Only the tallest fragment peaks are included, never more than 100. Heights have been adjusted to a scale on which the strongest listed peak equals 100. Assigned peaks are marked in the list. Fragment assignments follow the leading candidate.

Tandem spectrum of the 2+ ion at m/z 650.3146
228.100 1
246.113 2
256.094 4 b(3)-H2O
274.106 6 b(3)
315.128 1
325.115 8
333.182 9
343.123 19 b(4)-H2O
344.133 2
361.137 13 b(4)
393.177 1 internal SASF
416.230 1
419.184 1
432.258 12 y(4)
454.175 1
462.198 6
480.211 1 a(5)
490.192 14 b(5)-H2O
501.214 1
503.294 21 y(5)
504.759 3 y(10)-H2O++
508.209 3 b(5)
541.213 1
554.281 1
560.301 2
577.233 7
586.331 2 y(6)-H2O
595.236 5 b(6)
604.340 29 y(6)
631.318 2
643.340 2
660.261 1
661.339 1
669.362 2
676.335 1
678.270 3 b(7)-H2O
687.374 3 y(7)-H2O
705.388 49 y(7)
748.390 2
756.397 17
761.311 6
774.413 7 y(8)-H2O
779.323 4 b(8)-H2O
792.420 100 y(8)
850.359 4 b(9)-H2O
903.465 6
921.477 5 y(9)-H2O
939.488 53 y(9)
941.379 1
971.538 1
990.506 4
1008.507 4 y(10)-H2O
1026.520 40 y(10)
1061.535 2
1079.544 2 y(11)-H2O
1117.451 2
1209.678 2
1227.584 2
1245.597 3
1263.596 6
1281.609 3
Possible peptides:
* (fo)-SSASFSTTAVSAR - probable, 85%
* another sequence or form - unlikely, 15%
Elemental formula: C53H86N16O22; Error: +3.4 ppm; Explained intensity: 79%; Organism: Mus musculus; Observed mass: 1298.615 Da

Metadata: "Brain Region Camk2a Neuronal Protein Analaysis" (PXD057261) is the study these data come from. The sample under study is from Mus musculus. Experimental condition: extract: BONCAT-labelled protein enrichment (DBCO beads). The enzyme used for digestion was trypsin. The measurements were made on timsTOF Pro.